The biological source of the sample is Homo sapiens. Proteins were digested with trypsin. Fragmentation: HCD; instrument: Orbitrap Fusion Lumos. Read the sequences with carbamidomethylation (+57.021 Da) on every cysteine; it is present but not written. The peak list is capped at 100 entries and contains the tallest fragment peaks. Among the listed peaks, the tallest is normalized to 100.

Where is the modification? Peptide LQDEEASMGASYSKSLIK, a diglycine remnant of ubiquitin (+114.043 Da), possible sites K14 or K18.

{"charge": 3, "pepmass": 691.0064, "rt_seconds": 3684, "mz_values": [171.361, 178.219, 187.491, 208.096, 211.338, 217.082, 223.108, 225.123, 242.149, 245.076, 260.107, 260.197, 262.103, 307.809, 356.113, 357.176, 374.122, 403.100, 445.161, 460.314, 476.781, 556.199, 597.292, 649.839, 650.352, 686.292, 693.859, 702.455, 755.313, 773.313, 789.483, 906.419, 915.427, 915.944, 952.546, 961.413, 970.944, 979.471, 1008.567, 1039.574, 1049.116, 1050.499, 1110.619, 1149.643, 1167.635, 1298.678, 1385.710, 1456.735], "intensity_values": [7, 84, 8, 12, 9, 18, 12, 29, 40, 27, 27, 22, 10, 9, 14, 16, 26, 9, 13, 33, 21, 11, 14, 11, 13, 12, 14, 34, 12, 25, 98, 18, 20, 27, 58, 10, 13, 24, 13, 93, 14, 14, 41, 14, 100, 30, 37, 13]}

The site turns out to be K14: LQDEEASMGASYSK[+114.0429]SLIK. The site that agrees with y2 at 260.197 and y4 at 460.314 is K14 and not K18.

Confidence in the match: 0.99
Peaks accounted for: {"217.082": "int(DE-CO)", "225.123": "b2-NH3", "242.149": "b2", "245.076": "int(DE)", "260.107": "int(MGA)", "260.197": "y2", "357.176": "b3", "374.122": "int(DEE)", "460.314": "y4", "476.781": "y7²⁺", "649.839": "y11²⁺", "686.292": "b6", "702.455": "y5", "755.313": "b7-H2O", "789.483": "y6", "906.419": "b16²⁺", "915.427": "y16²⁺", "952.546": "y7", "970.944": "y17-NH3²⁺", "979.471": "y17²⁺", "1039.574": "y8", "1110.619": "y9", "1149.643": "y10-H2O", "1167.635": "y10", "1298.678": "y11", "1385.710": "y12", "1456.735": "y13"}